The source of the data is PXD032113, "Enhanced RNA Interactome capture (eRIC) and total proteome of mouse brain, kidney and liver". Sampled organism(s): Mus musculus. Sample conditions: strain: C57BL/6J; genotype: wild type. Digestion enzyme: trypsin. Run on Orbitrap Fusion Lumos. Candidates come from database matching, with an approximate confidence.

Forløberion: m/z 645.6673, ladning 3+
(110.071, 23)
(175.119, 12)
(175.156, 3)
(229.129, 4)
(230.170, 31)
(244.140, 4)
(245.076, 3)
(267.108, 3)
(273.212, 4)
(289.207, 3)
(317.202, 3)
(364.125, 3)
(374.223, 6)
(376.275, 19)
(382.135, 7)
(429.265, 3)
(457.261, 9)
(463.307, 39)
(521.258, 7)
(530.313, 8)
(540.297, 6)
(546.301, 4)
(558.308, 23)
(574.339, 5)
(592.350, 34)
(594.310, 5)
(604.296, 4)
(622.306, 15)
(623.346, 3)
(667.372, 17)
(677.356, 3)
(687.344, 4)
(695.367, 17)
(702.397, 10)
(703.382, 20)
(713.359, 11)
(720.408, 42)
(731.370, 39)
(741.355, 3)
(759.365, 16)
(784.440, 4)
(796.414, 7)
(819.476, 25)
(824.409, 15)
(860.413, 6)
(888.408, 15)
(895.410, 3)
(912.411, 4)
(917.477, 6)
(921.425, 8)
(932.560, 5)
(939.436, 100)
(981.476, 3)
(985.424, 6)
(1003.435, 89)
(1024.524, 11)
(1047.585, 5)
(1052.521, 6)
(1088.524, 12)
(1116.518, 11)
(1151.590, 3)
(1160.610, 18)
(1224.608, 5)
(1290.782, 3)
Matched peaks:
376.28: y1
463.31: y2
592.35: y3
720.41: y4
819.48: y5
932.56: y6
1047.59: y7
317.20: b1
374.22: b2
521.26: b3
622.31: b4
759.37: b5
888.41: b6
1003.44: b7
1116.52: b8
574.34: y3-H2O
702.40: y4-H2O
703.38: y4-NH3
457.26: b3-CH4SO
558.31: b4-CH4SO
604.30: b4-H2O
695.37: b5-CH4SO
741.36: b5-H2O
824.41: b6-CH4SO
939.44: b7-CH4SO
985.42: b7-H2O
1052.52: b8-CH4SO
1151.59: b9-CH4SO
289.21: a1
594.31: a4
731.37: a5
860.41: a6
1088.52: a8
245.08: internal ED
267.11: internal HE
364.13: internal HED-H2O
382.14: internal HED
110.07: immonium H
230.17: intact tag
Candidate: [+229.1629]-SGM[+15.9949]THEDIVQESK[+229.1629]
Est. probability: 0.99
Modified residues: a TMT 6/10/11-plex tag on the N-terminus, oxidation on M3 and a TMT 6/10/11-plex tag on K13; Formula: C75[13C]8H137N19[15N]2O29S; Calculated mass: 1933.9821 Da; Error: -1.0 ppm; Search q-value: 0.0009; Measured neutral mass: 1933.980 Da; Stretches of unproven order: none